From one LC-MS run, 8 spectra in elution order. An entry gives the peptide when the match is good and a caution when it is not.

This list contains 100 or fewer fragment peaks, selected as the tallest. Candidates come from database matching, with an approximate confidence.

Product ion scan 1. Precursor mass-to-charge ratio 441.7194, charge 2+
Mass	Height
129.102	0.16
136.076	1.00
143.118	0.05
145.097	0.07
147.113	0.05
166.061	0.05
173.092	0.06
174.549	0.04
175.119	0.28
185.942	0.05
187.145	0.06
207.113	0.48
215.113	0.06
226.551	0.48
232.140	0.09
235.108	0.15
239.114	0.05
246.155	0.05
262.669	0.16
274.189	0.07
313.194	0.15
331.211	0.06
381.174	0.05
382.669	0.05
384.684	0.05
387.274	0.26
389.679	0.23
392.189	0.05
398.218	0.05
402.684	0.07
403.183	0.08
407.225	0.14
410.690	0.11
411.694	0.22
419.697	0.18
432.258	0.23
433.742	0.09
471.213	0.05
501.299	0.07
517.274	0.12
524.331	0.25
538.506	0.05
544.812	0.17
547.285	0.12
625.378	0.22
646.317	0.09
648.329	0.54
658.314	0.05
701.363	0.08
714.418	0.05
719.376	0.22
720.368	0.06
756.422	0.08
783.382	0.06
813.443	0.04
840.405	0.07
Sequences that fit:
1. YATDTVGR - 95%
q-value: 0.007; Order not shown by the fragments: none
Fragment annotation: 175.12 (y1), 232.14 (y2), 331.21 (y3), 432.26 (y4), 547.29 (y5), 648.33 (y6), 719.38 (y7), 235.11 (b2), 215.11 (y2-NH3), 701.36 (y7-H2O), 207.11 (a2), 145.10 (internal AT-CO), 173.09 (internal AT), 136.08 (immonium Y)

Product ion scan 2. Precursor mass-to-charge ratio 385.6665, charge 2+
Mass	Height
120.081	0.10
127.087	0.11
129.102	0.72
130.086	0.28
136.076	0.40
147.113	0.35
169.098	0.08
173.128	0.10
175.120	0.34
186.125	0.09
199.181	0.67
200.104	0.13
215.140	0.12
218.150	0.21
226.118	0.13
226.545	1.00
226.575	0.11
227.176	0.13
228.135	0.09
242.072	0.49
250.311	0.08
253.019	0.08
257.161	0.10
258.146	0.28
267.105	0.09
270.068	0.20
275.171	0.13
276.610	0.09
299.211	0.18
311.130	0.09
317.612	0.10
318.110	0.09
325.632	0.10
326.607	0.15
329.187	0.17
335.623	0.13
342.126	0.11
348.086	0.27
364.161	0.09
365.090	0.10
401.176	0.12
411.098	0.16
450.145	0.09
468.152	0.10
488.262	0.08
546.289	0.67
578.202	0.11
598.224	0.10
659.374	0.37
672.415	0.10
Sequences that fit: unassigned

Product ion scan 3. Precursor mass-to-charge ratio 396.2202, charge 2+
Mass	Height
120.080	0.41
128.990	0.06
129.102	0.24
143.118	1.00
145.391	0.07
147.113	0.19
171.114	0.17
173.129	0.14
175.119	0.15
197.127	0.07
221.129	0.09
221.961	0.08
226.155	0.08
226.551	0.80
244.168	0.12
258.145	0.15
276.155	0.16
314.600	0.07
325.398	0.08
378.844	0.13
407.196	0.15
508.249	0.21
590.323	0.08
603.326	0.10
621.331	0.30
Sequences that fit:
1. GLLTMEK - 95%
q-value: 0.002; Order not shown by the fragments: G1-L2
Fragment annotation: 147.11 (y1), 276.16 (y2), 407.20 (y3), 508.25 (y4), 621.33 (y5), 171.11 (b2), 129.10 (y1-H2O), 258.15 (y2-H2O), 603.33 (y5-H2O), 143.12 (a2)

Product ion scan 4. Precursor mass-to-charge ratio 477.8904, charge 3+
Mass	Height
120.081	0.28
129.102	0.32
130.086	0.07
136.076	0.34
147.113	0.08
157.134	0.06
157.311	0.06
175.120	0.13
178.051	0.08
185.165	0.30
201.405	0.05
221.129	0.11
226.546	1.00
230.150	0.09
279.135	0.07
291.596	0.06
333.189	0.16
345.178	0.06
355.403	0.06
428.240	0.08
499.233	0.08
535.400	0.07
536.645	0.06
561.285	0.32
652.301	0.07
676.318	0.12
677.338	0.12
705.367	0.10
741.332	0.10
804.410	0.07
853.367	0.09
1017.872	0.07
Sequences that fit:
1. ESYFTKDPMTGR - 90%
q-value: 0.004; Order not shown by the fragments: E1-T5, P8-M9, T10-G11
Fragment annotation: 175.12 (y1), 333.19 (y3), 561.29 (y5), 676.32 (y6), 804.41 (y7), 853.37 (b7-H2O), 345.18 (internal TKD), 120.08 (immonium F), 136.08 (immonium Y)

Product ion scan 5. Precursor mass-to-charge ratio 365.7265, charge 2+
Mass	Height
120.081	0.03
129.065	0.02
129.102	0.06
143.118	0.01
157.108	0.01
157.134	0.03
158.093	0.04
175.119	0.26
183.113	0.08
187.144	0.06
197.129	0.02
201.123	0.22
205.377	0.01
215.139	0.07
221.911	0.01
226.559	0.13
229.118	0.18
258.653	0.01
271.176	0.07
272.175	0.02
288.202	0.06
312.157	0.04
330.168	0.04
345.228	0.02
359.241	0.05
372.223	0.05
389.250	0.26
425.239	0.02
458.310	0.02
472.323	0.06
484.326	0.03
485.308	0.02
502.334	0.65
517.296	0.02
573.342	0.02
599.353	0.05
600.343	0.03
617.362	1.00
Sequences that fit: not identified

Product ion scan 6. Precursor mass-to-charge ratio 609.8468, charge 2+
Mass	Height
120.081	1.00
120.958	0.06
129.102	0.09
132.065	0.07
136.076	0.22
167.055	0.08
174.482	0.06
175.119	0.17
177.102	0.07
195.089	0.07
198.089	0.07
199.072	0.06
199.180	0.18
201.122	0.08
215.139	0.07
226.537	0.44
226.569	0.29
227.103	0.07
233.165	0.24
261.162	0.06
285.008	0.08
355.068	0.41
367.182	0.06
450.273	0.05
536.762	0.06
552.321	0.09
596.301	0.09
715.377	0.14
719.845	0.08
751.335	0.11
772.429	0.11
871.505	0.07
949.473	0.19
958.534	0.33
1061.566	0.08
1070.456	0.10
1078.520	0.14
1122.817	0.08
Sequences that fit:
1. FLSVNEQLIR - 70%
Fragment annotation: 175.12 (y1), 772.43 (y6), 871.51 (y7), 958.53 (y8), 261.16 (b2), 233.17 (a2), 120.08 (immonium F)

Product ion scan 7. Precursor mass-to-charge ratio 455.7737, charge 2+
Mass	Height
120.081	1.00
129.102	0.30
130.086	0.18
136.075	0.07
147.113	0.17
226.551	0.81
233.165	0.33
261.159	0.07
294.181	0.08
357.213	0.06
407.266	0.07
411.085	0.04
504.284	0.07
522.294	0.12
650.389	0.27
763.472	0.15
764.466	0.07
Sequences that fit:
1. FLKVFEK - 90%
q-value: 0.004; Order not shown by the fragments: V4-E6
Fragment annotation: 147.11 (y1), 522.29 (y4), 650.39 (y5), 763.47 (y6), 261.16 (b2), 129.10 (y1-H2O), 130.09 (y1-NH3), 504.28 (y4-H2O), 233.17 (a2), 120.08 (immonium F)

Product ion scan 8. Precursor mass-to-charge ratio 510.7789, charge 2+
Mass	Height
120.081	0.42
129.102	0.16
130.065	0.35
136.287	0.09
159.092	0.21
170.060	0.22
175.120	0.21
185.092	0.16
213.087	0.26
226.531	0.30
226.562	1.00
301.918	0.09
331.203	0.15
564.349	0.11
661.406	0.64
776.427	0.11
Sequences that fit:
1. FPDPLYIR - 90%
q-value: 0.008; Order not shown by the fragments: F1-P2, L5-I7
Fragment annotation: 175.12 (y1), 564.35 (y4), 661.41 (y5), 331.20 (y5(2+)), 776.43 (y6), 120.08 (immonium F)

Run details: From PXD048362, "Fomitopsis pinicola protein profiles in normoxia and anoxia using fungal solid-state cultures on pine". Sampled organism(s): Fomitopsis pinicola. Protein cleavage by trypsin. Acquisition instrument: Orbitrap Exploris 480.